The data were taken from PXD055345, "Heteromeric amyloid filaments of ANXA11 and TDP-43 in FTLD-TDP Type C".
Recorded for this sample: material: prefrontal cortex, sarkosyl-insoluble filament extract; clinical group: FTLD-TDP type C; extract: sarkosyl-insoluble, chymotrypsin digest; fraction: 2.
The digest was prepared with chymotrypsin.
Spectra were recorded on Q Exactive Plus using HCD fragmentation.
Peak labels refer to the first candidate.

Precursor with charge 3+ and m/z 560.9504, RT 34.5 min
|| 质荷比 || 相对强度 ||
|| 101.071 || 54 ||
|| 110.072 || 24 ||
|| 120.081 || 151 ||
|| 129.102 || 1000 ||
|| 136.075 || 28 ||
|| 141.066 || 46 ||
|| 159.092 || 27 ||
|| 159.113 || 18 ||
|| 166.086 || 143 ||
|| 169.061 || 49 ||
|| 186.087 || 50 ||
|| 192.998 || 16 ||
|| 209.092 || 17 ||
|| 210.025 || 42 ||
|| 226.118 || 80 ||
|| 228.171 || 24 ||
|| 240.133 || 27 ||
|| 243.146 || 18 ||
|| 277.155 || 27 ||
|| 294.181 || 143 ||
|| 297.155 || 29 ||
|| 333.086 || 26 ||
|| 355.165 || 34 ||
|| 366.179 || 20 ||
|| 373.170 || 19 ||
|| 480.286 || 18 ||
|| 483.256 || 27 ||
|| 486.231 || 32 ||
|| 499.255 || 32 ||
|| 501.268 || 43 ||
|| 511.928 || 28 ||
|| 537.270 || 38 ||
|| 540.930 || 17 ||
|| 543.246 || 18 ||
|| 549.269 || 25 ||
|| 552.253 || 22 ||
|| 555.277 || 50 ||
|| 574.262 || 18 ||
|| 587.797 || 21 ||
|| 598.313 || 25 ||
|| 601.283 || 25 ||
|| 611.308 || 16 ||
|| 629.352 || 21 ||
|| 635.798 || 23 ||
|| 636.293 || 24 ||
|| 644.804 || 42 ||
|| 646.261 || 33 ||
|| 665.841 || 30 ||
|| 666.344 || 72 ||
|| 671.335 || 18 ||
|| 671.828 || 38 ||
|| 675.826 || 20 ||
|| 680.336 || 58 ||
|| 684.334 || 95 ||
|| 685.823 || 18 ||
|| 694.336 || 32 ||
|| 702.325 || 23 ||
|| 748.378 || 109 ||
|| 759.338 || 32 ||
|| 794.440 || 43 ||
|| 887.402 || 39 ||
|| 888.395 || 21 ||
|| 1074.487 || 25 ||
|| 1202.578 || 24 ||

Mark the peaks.
166.086 y1, 294.181 y2, 480.286 y4, 666.344 y6, 794.440 y7, 598.313 y10 2+, 684.334 y12 2+, 748.378 y13 2+, 499.255 y13 3+, 537.270 y14 3+, 186.087 b2, 486.231 b5, 646.261 b6, 759.338 b7, 887.402 b8, 601.283 b11 2+, 644.804 b12 2+, 694.336 b13 2+, 277.155 y2-NH3, 675.826 y12-NH3 2+, 169.061 b2-NH3, 297.155 b3-NH3, 635.798 b12-H2O 2+, 636.293 b12-NH3 2+, 685.823 b13-NH3 2+, 555.277 p-NH3 3+, 333.086 internal GDC(cam), 373.170 internal GESV, 101.071 immonium Q, 120.081 immonium F

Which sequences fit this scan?
ANKGDC(cam)LQKGESVKF
Certainty: 99%
Alternatives: none